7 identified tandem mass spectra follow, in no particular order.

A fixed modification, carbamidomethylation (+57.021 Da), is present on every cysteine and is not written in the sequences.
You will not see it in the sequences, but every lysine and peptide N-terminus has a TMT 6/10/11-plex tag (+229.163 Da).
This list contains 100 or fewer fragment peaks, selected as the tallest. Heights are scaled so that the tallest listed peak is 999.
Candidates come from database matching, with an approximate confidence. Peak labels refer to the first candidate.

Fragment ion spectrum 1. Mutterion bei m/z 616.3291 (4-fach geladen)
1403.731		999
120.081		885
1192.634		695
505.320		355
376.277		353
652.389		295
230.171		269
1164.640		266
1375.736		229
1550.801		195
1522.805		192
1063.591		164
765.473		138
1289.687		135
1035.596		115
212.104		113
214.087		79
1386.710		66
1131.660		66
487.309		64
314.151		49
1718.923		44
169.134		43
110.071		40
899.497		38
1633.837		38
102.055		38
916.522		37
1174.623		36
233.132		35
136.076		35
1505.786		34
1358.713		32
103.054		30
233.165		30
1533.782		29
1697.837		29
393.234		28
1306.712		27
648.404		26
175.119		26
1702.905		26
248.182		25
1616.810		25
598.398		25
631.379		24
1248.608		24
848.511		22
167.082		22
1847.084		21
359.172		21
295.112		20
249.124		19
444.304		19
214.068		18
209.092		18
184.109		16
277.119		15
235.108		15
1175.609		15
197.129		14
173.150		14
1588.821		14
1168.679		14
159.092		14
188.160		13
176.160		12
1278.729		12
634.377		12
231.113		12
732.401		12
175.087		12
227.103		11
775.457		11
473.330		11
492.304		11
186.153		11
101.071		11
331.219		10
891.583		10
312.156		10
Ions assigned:
| m/z | ion |
|---|---|
| 376.277 | y(1) +K |
| 505.320 | y(2) +E |
| 652.389 | y(3) +F |
| 765.473 | y(4) +L |
| 393.234 | b(1) +Y |
| 492.304 | b(2) +V |
| 648.404 | b(3) +R |
| 916.522 | b(7) |
| 1063.591 | b(8) +F |
| 1192.634 | b(9) +E |
| 1289.687 | b(10) +P |
| 1403.731 | b(11) +N |
| 1550.801 | b(12) +F |
| 1697.837 | b(13) +M(ox) |
| 487.309 | y(2)-H2O |
| 634.377 | y(3)-H2O |
| 848.511 | y(5)-CH4SO |
| 631.379 | b(3)-NH3 |
| 899.497 | b(7)-NH3 |
| 1174.623 | b(9)-H2O |
| 1175.609 | b(9)-NH3 |
| 1386.710 | b(11)-NH3 |
| 1533.782 | b(12)-NH3 |
| 1633.837 | b(13)-CH4SO |
| 1035.596 | a(8) |
| 1164.640 | a(9) |
| 1375.736 | a(11) |
| 1522.805 | a(12) |
| 184.109 | int PN-CO |
| 209.092 | int EP-H2O |
| 212.104 | int PN |
| 227.103 | int EP |
| 249.124 | int FE-CO |
| 277.119 | int FE |
| 295.112 | int FM(ox) |
| 359.172 | int PNF |
| 102.055 | imm. E |
| 120.081 | imm. F |
| 136.076 | imm. Y |
| 230.171 | tag ion |
Interpretation: YVRPGGGFEPNFM(ox)LFEK
Conf.: 0.99
Modified residues: oxidation on M13 | Formula: C110[13C]8H174N24[15N]2O29S

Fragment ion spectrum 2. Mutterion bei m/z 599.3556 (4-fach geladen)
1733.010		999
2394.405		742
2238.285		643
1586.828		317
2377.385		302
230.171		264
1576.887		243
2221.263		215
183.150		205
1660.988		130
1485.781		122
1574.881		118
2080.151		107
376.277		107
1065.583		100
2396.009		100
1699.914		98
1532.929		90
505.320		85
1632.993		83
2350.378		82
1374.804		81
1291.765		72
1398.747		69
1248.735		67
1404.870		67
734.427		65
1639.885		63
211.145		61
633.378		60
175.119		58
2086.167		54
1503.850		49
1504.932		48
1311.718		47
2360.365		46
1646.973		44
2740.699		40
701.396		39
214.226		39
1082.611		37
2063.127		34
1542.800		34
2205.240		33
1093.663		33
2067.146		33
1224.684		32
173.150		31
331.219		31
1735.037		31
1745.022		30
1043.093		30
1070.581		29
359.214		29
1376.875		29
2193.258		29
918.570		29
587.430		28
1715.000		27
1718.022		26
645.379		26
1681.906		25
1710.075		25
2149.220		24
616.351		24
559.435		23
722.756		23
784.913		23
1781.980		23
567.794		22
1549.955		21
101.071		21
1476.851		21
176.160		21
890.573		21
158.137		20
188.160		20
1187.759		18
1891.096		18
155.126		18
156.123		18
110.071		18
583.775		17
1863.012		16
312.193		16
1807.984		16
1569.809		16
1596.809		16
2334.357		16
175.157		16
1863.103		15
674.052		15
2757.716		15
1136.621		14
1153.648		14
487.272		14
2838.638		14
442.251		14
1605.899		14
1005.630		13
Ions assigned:
| m/z | ion |
|---|---|
| 376.277 | y(1) +K |
| 505.320 | y(2) +E |
| 633.378 | y(3) +Q |
| 734.427 | y(4) +T |
| 1476.851 | y(8) |
| 1605.899 | y(9) +E |
| 1807.984 | y(11) +TT |
| 587.430 | b(1) +K |
| 918.570 | b(4) +TTE |
| 1404.870 | b(6) +KE |
| 1532.929 | b(7) +Q |
| 1660.988 | b(8) +Q |
| 616.351 | y(3)-NH3 |
| 1745.022 | b(9)-NH3 |
| 559.435 | a(1) |
| 890.573 | a(4) |
| 1376.875 | a(6) |
| 1504.932 | a(7) |
| 1632.993 | a(8) |
| 2394.405 | prec |
| 101.071 | imm. Q |
| 230.171 | tag ion |
Interpretation: KTTEKEQQTQEK
Conf.: 0.90
Modified residues: only the fixed ones | Formula: C92[13C]16H184N22[15N]4O33

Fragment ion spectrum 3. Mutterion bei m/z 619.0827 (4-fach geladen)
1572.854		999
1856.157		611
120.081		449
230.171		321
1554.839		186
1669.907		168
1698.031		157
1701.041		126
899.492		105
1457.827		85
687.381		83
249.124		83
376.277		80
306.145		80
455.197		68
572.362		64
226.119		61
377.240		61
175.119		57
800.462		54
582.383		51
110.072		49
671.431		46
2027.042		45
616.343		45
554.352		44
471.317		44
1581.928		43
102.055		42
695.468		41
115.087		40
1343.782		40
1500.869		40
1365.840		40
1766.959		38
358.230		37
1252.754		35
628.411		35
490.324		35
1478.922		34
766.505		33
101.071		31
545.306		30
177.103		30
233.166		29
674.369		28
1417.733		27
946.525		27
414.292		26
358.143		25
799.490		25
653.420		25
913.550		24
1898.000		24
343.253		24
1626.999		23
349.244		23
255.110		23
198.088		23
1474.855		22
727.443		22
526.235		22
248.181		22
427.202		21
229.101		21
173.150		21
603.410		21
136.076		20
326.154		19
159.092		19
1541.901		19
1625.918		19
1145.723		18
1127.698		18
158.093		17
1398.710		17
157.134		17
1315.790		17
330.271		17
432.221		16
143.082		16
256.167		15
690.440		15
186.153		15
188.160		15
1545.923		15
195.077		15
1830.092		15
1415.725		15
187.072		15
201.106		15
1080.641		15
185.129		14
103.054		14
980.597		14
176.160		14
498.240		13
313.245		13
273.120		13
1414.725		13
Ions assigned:
| m/z | ion |
|---|---|
| 175.119 | y(1) +R |
| 432.221 | y(3) +QE |
| 545.306 | y(4) +L |
| 616.343 | y(5) +A |
| 687.381 | y(6) +A |
| 800.462 | y(7) +L |
| 913.550 | y(8) +I |
| 358.230 | b(1) +Q |
| 471.317 | b(2) +L |
| 572.362 | b(3) +T |
| 671.431 | b(4) +V |
| 799.490 | b(5) +Q |
| 946.525 | b(6) +M(ox) |
| 158.093 | y(1)-NH3 |
| 554.352 | b(3)-H2O |
| 653.420 | b(4)-H2O |
| 101.071 | imm. Q |
| 102.055 | imm. E |
| 230.171 | tag ion |
Interpretation: QLTVQM(ox)M(ox)QNPQILAALQER
Conf.: 0.90
Modified residues: oxidation on M6 and oxidation on M7 | Formula: C102[13C]4H182N29[15N]O33S2

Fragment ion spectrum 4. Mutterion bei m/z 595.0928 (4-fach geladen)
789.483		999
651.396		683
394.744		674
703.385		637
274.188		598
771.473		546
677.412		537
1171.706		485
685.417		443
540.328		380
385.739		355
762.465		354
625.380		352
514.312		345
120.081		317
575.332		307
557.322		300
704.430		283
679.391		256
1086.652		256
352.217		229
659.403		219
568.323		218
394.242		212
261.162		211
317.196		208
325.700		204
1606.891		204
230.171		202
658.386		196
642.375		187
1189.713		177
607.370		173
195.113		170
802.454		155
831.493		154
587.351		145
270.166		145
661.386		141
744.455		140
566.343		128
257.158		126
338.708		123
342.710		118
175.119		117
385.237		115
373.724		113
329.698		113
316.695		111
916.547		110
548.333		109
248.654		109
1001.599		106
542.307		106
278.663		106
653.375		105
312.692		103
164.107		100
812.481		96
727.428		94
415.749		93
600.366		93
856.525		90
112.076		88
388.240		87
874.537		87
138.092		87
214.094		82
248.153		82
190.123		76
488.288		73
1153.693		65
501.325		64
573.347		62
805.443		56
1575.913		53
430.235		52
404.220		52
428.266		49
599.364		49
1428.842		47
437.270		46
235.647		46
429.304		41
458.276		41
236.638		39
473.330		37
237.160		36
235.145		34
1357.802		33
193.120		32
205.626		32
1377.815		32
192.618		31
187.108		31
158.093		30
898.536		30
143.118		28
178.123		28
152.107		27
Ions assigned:
| m/z | ion |
|---|---|
| 175.119 | y(1) +R |
| 274.188 | y(2) +V |
| 195.113 | y(3)++ +D |
| 488.288 | y(4) +V |
| 587.351 | y(5) +V |
| 658.386 | y(6) +A |
| 329.698 | y(6)++ |
| 771.473 | y(7) +L |
| 1357.802 | y(10) +KND |
| 1428.842 | y(11) +A |
| 1575.913 | y(12) +F |
| 388.240 | b(2) +TG |
| 501.325 | b(3) +I |
| 703.385 | b(5) +SD |
| 802.454 | b(6) +V |
| 1377.815 | b(9) +FAK |
| 1606.891 | b(11) +ND |
| 158.093 | y(1)-NH3 |
| 257.158 | y(2)-NH3 |
| 473.330 | a(3) |
| 120.081 | imm. F |
| 230.171 | tag ion |
Interpretation: TGISDVFAKNDLAVVDVR
Conf.: 0.99
Modified residues: only the fixed ones | Formula: C100[13C]8H179N25[15N]2O32

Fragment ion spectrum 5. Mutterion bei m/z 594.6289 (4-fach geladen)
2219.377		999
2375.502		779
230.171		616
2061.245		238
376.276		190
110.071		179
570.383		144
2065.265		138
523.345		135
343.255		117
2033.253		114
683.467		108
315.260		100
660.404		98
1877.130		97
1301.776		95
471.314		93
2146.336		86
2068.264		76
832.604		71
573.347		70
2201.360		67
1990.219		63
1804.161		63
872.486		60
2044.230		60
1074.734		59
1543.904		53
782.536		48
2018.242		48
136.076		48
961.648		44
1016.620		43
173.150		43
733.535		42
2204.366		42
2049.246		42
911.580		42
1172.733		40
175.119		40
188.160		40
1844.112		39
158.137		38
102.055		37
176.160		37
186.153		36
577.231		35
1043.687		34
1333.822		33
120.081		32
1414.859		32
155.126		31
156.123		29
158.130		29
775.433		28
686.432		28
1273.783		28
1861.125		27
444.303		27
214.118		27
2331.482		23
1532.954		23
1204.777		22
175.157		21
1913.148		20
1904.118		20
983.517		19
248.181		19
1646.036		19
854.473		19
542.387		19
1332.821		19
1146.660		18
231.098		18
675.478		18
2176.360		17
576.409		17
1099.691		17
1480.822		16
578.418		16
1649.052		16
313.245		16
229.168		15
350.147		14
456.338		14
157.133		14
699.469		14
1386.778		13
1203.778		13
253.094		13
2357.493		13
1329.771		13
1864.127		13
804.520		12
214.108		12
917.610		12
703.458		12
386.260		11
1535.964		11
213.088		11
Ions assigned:
| m/z | ion |
|---|---|
| 376.276 | y(1) +K |
| 733.535 | y(2) +K |
| 832.604 | y(3) +V |
| 961.648 | y(4) +E |
| 1074.734 | y(5) +I |
| 1203.778 | y(6) +E |
| 1332.821 | y(7) +E |
| 2033.253 | y(11) |
| 343.255 | b(1) +I |
| 444.303 | b(2) +T |
| 573.347 | b(3) +E |
| 686.432 | b(4) +L |
| 1043.687 | b(5) +K |
| 1172.733 | b(6) +E |
| 1301.776 | b(7) +E |
| 1414.859 | b(8) +I |
| 1543.904 | b(9) +E |
| 315.260 | a(1) |
| 1273.783 | a(7) |
| 2375.502 | prec |
| 102.055 | imm. E |
| 230.171 | tag ion |
Interpretation: ITELKEEIEVKK
Conf.: 0.99
Modified residues: only the fixed ones | Formula: C97[13C]16H195N19[15N]4O30

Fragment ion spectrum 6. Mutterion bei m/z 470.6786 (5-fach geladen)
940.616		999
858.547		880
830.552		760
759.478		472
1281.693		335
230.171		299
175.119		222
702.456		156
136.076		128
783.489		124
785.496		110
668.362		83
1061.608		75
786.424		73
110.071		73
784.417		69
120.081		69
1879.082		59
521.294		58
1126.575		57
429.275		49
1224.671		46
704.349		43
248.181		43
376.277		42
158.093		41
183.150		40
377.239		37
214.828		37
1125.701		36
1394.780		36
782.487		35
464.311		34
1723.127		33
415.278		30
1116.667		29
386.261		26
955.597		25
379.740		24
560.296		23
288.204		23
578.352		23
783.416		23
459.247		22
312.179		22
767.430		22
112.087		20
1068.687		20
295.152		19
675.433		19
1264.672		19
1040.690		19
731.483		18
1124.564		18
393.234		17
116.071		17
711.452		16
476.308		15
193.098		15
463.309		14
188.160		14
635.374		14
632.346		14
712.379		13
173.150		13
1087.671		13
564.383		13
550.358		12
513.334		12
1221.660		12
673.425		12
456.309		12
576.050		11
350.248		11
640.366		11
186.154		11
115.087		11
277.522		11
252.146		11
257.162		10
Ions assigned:
| m/z | ion |
|---|---|
| 175.119 | y(1) +R |
| 312.179 | y(2) +H |
| 459.247 | y(3) +F |
| 560.296 | y(4) +T |
| 704.349 | y(6) +GS |
| 1061.608 | y(7) +K |
| 1224.671 | y(8) +Y |
| 1281.693 | y(9) +G |
| 1394.780 | y(10) +I |
| 702.456 | b(2) +KD |
| 759.478 | b(3) +G |
| 858.547 | b(4) +V |
| 955.597 | b(5) +P |
| 1068.687 | b(6) +I |
| 1125.701 | b(7) +G |
| 158.093 | y(1)-NH3 |
| 295.152 | y(2)-NH3 |
| 1264.672 | y(9)-NH3 |
| 632.346 | y(9)-H2O++ |
| 731.483 | a(3) |
| 830.552 | a(4) |
| 1040.690 | a(6) |
| 578.352 | int GYK |
| 635.374 | int GYKG |
| 110.071 | imm. H |
| 112.087 | imm. R-NH3 |
| 120.081 | imm. F |
| 136.076 | imm. Y |
| 230.171 | tag ion |
Interpretation: KDGVPIGYKGSTFHR
Conf.: 0.99
Modified residues: only the fixed ones | Formula: C99[13C]12H176N25[15N]3O27

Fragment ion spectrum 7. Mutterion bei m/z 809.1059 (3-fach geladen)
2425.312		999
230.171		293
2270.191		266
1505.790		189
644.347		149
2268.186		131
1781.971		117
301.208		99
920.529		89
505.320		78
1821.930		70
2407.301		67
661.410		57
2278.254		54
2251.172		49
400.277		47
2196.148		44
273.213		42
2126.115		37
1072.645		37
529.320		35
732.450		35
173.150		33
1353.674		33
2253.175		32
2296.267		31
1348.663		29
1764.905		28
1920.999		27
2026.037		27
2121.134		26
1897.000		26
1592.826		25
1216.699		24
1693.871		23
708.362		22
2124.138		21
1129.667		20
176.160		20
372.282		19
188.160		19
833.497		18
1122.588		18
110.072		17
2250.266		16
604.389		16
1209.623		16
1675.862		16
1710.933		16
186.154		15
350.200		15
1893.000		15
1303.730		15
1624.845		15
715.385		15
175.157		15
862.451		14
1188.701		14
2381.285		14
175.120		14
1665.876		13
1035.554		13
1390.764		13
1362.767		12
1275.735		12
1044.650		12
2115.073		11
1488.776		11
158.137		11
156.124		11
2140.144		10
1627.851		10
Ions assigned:
| m/z | ion |
|---|---|
| 505.320 | y(2) +KE |
| 604.389 | y(3) +V |
| 661.410 | y(4) +G |
| 732.450 | y(5) +A |
| 833.497 | y(6) +T |
| 920.529 | y(7) +S |
| 1035.554 | y(8) +D |
| 1122.588 | y(9) +S |
| 1209.623 | y(10) +S |
| 1353.674 | y(12) +GS |
| 1710.933 | y(13) +K |
| 1781.971 | y(14) +A |
| 1897.000 | y(15) +D |
| 2026.037 | y(16) +E |
| 301.208 | b(1) +A |
| 400.277 | b(2) +V |
| 529.320 | b(3) +E |
| 644.347 | b(4) +D |
| 715.385 | b(5) +A |
| 1072.645 | b(6) +K |
| 1129.667 | b(7) +G |
| 1216.699 | b(8) +S |
| 1303.730 | b(9) +S |
| 1390.764 | b(10) +S |
| 1505.790 | b(11) +D |
| 1592.826 | b(12) +S |
| 1693.871 | b(13) +T |
| 1764.905 | b(14) +A |
| 1821.930 | b(15) +G |
| 1920.999 | b(16) +V |
| 2278.254 | b(17) +K |
| 1488.776 | b(11)-NH3 |
| 1675.862 | b(13)-H2O |
| 273.213 | a(1) |
| 372.282 | a(2) |
| 1044.650 | a(6) |
| 1188.701 | a(8) |
| 1275.735 | a(9) |
| 1362.767 | a(10) |
| 1665.876 | a(13) |
| 1893.000 | a(16) |
| 2250.266 | a(17) |
| 2425.312 | prec |
| 230.171 | tag ion |
Interpretation: AVEDAKGSSSDSTAGVKE
Conf.: 0.99
Modified residues: only the fixed ones | Formula: C93[13C]12H176N23[15N]3O38

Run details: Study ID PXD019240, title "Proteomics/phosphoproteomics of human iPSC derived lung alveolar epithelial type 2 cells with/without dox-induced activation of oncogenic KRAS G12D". The origin of the sample is Homo sapiens. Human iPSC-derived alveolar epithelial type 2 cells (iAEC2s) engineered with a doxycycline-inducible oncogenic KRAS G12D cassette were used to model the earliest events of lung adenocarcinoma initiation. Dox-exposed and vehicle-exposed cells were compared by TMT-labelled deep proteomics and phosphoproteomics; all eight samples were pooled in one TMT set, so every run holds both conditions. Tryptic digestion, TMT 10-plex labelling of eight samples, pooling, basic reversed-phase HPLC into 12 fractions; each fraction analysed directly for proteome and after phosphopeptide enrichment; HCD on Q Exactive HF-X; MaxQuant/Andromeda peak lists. Digested with trypsin. The instrument in this experiment was Q Exactive HF-X. Note that fragments of known charge are reported as if singly charged.